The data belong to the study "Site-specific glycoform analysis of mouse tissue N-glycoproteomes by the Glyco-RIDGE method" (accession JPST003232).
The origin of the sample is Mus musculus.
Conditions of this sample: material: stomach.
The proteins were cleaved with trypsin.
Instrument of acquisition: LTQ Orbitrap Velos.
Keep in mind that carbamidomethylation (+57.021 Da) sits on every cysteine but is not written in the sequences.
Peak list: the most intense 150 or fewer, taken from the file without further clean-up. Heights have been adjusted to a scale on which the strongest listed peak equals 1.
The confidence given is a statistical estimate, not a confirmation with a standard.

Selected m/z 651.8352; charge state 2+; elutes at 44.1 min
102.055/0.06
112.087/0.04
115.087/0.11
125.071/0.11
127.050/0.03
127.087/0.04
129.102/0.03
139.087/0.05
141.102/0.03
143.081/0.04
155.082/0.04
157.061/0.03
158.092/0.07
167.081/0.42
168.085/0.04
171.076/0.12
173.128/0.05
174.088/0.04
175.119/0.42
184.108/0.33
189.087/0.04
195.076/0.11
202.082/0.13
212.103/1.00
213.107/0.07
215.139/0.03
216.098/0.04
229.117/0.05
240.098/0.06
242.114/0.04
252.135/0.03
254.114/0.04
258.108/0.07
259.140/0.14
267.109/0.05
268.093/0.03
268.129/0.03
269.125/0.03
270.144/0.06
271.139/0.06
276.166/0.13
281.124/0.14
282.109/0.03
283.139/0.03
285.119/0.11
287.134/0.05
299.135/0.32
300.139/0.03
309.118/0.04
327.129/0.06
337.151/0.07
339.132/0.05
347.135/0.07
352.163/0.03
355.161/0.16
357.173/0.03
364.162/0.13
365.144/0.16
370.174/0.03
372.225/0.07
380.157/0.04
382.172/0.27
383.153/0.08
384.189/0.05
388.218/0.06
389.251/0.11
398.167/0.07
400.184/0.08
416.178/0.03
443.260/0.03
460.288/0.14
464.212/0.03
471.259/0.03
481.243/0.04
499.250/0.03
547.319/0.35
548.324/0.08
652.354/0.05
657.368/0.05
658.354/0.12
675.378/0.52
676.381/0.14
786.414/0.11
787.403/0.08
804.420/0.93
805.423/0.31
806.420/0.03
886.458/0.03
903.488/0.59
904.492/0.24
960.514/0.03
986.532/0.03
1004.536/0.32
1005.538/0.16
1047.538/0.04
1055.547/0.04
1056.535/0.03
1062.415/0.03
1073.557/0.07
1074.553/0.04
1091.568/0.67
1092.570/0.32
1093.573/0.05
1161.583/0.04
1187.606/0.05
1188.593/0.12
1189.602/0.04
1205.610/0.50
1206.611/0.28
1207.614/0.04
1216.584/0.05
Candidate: PNSTVEQSALTR [very strong]
Modifications: none
Elemental formula: C53H91N17O21
Theoretical neutral mass: 1301.6575 Da
Error: -1.3 ppm
Bonds covered: 11 of 11
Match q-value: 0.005
Species: Mus musculus
Measured neutral mass: 1301.656 Da
Stretches of unproven order: none
Peaks accounted for: 212.103 = b2, 804.420 = y7, 1091.568 = y10, 903.488 = y8, 675.378 = y6, 1205.610 = y11, 175.119 = y1, 547.319 = y5, 184.108 = a2, 1004.536 = y9, 1092.570 = y10+i, 299.135 = b3, 805.423 = y7+i, 1206.611 = y11+i, 382.172 = b4-18, 904.492 = y8+i, 1005.538 = y9+i, 281.124 = b3-18, 460.288 = y4, 676.381 = y6+i, 259.140 = y2-17, 276.166 = y2, 202.082 = internal-NS, 171.076 = internal-ST-18, 1188.593 = y11-17, 658.354 = y6-17, 786.414 = y7-18, 195.076 = b2-17, 389.251 = y3, 383.153 = b4-17, 548.324 = y5+i, 400.184 = b4, 213.107 = b2+i, 158.092 = y1-17, 372.225 = y3-17, 1073.557 = y10-18, 258.108 = internal-EQ, 271.139 = a3, 240.098 = internal-EQ-18, 102.055 = imm E, 657.368 = y6-18, 1187.606 = y11-18, 287.134 = internal-QSA, 1093.573 = y10+2i, 229.117 = internal-VE, 1074.553 = y10-18+i, 1189.602 = y11-17+i, 174.088 = internal-NS-28, 1207.614 = y11+2i, 112.087 = imm R-17, 189.087 = internal-ST, 481.243 = b5-18, 216.098 = internal-QS, 282.109 = b3-17, 416.178 = internal-EQSA, 986.532 = y9-18, 471.259 = a5, 300.139 = b3+i, 806.420 = y7+2i, 499.250 = b5, 269.125 = internal-QSA-18, 443.260 = y4-17, 886.458 = y8-17, 215.139 = internal-LT